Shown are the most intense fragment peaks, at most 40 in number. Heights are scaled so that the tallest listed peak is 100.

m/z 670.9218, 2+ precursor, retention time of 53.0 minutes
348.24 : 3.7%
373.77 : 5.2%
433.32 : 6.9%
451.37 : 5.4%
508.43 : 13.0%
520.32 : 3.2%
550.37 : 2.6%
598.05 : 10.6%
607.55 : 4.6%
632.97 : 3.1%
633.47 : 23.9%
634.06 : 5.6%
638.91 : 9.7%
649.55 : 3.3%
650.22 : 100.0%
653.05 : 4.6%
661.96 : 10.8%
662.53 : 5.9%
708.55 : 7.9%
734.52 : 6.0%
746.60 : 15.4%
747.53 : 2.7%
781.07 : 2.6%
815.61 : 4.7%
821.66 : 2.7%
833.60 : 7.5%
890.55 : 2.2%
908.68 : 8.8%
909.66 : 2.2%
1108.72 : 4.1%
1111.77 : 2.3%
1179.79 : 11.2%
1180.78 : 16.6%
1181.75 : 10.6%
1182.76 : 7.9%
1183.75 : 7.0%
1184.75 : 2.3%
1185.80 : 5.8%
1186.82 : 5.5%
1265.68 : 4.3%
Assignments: 451.37 is y1; 508.43 is y2; 607.55 is y3; 708.55 is y4; 821.66 is y5; 908.68 is y6; 433.32 is b1; 520.32 is b2; 633.47 is b3; 734.52 is b4; 833.60 is b5; 815.61 is b5-H2O; 661.96 is parent-H2O 2+; 909.66 is y6 isotope
Match: [TMTpro]-QSLTVGK[TMTpro]
Probability: 0.99
Mods: a TMTpro tag on the N-terminus and a TMTpro tag on K7 | Elemental formula: C47[13C]14H107N11[15N]4O17 | Calculated monoisotopic mass: 1339.8320 Da | Explained intensity: 30% | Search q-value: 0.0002 | Protein match: Fibronectin type-III domain-containing protein 3A (FNDC3A, Q9Y2H6) | Position in protein: 903-909 | Protein's organism: Homo sapiens

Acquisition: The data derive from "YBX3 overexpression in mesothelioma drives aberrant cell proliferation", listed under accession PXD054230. The sample analysed here came from Homo sapiens. Recorded for this sample: material: cultured cells; extract: OOPS interface (RNA-bound proteins); mixed conditions: mesothelioma patient-derived cell lines 7T, 8T, 13T and healthy primary control cells. Proteins were cut into peptides with trypsin. The spectra come from Orbitrap Fusion Lumos, and fragmentation was by CID. Expect fragment mass errors of up to 0.5 m/z.